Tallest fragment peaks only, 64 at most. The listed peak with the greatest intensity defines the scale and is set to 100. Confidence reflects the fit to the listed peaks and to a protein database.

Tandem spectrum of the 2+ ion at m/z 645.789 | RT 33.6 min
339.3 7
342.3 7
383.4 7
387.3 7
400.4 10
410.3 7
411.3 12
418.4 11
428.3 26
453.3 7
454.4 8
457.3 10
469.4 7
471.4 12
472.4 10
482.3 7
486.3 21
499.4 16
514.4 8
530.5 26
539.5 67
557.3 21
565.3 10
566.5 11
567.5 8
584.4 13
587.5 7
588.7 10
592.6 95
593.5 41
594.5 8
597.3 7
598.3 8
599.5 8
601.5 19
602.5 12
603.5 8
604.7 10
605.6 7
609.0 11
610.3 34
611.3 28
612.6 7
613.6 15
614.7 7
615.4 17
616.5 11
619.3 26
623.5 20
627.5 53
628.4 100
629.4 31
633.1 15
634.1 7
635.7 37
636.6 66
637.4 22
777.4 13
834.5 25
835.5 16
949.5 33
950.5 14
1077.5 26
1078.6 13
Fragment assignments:
b3 342.3
y3 418.4
b4 457.3
b5 514.4
y9^2 539.5
y4 565.3
p-H2O^2 636.6
y6 777.4
y7 834.5
y7 isotope 835.5
y8 949.5
y8 isotope 950.5
y9 1077.5
y9 isotope 1078.6
Shortlist:
- NVQDGPDFQDR, 99%
Chemical formula: C53H79N17O21
Calculated mass: 1289.5636 Da
Explained intensity: 26%
Backbone bonds with an ion: 6 of 10
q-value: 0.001
Organism: Mus musculus
Peptide ends: one end was not made by the enzyme
Order taken from the database: N1-V2, P6-D7, Q9-R11

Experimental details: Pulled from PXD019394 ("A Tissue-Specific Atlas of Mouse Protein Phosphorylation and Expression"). Source organism: Mus musculus. Recorded for this sample: run type: fraction series; material: brain; extract: whole proteome, in-gel tryptic digest; fraction: 12. enzyme=trypsin. Fragment spectra were generated by CID and measured on LTQ Orbitrap. Fragment masses are of low resolution, good to about 0.5 m/z.